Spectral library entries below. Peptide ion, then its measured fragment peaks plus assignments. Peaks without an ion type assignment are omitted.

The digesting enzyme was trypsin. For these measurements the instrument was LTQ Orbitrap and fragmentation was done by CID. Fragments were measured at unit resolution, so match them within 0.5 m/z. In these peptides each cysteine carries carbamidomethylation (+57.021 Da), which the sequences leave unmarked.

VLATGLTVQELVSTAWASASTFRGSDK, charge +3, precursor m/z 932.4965
424.25 2 b5-H2O
555.53 4 b6
737.50 4 b8-H2O
786.79 19 y15++
835.83 16 y16++ or b16++
838.26 9 y24+++
862.01 20 y25+++ or b17-H2O++
892.94 16 y17++
957.36 12 y18++
1021.10 31 y19++
1070.81 51 y20++
1121.40 100 y21++
1178.02 44 y22++
1206.08 23 y23++
1224.07 2 b24++
1256.99 37 y24++
1283.36 16 y25-H2O++
1292.65 59 y25++
Confidence: 99%

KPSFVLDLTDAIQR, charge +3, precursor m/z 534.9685
301.76 12 y5++
303.33 16 y2
408.87 21 y7++
416.31 23 y3
487.33 33 y4
523.22 100 y9++
558.84 13 b10++
602.52 13 y5
703.42 8 y6
787.43 11 b7
Confidence: 99%